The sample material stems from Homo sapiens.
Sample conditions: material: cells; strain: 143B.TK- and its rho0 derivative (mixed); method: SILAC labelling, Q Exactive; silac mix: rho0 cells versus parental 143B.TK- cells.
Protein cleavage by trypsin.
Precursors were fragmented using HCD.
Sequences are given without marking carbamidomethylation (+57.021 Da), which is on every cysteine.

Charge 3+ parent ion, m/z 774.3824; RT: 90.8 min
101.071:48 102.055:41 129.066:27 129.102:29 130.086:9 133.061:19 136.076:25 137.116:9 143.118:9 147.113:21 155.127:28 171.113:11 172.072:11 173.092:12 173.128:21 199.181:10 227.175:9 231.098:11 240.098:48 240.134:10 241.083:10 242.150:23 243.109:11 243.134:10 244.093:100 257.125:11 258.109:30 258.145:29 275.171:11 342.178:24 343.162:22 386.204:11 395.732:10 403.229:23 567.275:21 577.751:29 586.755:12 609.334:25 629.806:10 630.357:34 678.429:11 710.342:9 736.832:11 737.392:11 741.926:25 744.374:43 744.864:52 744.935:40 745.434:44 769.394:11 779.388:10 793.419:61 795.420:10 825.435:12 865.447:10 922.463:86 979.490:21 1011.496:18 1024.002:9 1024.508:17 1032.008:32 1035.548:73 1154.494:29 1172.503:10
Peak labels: imm. Q (101.071); a1 (102.055); y1-18 (129.102); y1-17 (130.086); imm. Y (136.076); y1 (147.113); internal LL-28 (199.181); internal LL (227.175); b2-18 (240.098); b2-17 (241.083); internal IQ (242.150); internal EL (243.134); internal QQ (257.125); b2 (258.109); y2-17 (258.145); y2 (275.171); y3-17 (386.204); y3 (403.229); b10-18^2+ (577.751); b10^2+ (586.755); y5 (630.357); y6 (793.419); y13^2+ (795.420); y7 (922.463); y17^2+ (1032.008); y8 (1035.548); b10-18 (1154.494); b10 (1172.503)
Top hit: EQESEKPSQELLEYNIQQK via the M+1 peak (fairly high, 90%)
PTMs: none
Molecular formula: C99H158N26O38
Bonds covered: 10 of 18
Observed mass: 2320.125 Da (M+1 peak)
Stretches of unproven order: E1-Q2, E3-K6, P7-E10, N15-I16